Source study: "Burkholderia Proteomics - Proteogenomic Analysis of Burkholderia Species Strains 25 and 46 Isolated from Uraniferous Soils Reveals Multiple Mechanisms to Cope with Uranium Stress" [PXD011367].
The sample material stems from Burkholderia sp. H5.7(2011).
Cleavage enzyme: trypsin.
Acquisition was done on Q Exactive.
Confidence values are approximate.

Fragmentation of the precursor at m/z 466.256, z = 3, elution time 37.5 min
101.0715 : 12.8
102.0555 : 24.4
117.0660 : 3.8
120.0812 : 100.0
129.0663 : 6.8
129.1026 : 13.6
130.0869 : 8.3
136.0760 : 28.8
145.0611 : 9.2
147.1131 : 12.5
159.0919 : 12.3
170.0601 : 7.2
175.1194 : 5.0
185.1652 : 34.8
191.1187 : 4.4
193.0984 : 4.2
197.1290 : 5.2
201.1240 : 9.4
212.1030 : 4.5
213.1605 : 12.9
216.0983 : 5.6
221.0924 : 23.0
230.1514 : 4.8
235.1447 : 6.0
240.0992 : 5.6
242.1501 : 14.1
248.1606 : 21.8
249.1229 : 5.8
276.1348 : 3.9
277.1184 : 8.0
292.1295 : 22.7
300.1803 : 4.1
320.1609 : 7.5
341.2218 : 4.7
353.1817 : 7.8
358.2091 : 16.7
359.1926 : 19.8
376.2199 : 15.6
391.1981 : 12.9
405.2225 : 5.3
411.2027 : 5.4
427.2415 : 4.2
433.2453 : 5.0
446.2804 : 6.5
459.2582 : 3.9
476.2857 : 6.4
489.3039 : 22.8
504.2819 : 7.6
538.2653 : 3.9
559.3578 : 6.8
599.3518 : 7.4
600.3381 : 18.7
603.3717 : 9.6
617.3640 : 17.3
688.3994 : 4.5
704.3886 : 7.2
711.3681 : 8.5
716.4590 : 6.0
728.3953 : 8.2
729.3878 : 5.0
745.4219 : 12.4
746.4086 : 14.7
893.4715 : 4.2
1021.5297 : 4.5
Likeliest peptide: IVYGAFEQIQTK (99%)
Molecular formula: C65H101N15O19
Matched intensity: 76%
Bonds covered: 10 of 11
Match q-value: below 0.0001
Peak annotations: 120.0812 [immonium F], 185.1652 [a2], 136.0760 [immonium Y], 102.0555 [immonium E], 221.0924 [int(YG)], 489.3039 [y4], 292.1295 [int(YGA)], 248.1606 [y2], 359.1926 [y3-NH3], 600.3381 [y5-NH3], 617.3640 [y5], 358.2091 [b3-H2O], 376.2199 [b3], 746.4086 [y6], 242.1501 [int(QI)], 129.1026 [y1-H2O], 391.1981 [int(VYGA)], 213.1605 [b2], 101.0715 [immonium Q], 147.1131 [y1], 130.0869 [y1-NH3], 728.3953 [y6-H2O], 277.1184 [int(FE)], 504.2819 [b5], 320.1609 [int(VYG)], 599.3518 [y5-H2O], 129.0663 [int(GA)], 476.2857 [a5], 249.1229 [int(FE-CO)], 729.3878 [y6-NH3], 433.2453 [b4], 230.1514 [y2-H2O], 1021.5297 [b9], 193.0984 [int(YG-CO)], 893.4715 [y7], 300.1803 [y5-H2O(2+)], 276.1348 [int(GAF)]